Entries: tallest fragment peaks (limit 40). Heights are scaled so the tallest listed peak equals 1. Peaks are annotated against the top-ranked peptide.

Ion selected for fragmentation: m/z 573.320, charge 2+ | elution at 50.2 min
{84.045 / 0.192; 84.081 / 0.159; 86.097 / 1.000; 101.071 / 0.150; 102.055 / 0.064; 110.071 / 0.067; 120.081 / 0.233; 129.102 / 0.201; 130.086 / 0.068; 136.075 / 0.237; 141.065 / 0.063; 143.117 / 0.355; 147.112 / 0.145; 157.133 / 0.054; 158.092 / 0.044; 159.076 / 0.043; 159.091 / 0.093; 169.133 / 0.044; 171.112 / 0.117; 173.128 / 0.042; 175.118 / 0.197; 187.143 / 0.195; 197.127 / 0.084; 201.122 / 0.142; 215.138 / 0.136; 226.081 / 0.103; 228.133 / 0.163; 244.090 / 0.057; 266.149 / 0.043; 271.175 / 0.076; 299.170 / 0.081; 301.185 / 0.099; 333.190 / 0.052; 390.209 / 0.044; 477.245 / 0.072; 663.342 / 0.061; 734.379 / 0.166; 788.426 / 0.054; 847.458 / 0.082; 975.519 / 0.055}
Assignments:
y1: 147.112
y2: 333.190
y3: 390.209
y4: 477.245
y6: 663.342
y7: 734.379
y8: 847.458
y10: 975.519
b2: 171.112
b3: 228.133
b4: 299.170
y1-H2O: 129.102
y1-NH3: 130.086
a2: 143.117
a4: 271.175
int(AS-H2O): 141.065
int(AS): 159.076
imm. K-NH3: 84.081
imm. L/I: 86.097
imm. W: 159.091
Proposed sequence: GLGAIASVSGWK - very high
Mods: none | Elemental formula: C52H84N14O15 | Calculated mass: 1144.6241 Da | Cleavages seen: 9 of 11 | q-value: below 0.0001 | Taxon: Phaeodactylum tricornutum | Neutral mass: 1144.625 Da

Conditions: Sample organism: Phaeodactylum tricornutum. Enzymatic digestion was performed using trypsin. Instrument of acquisition: Q Exactive Plus.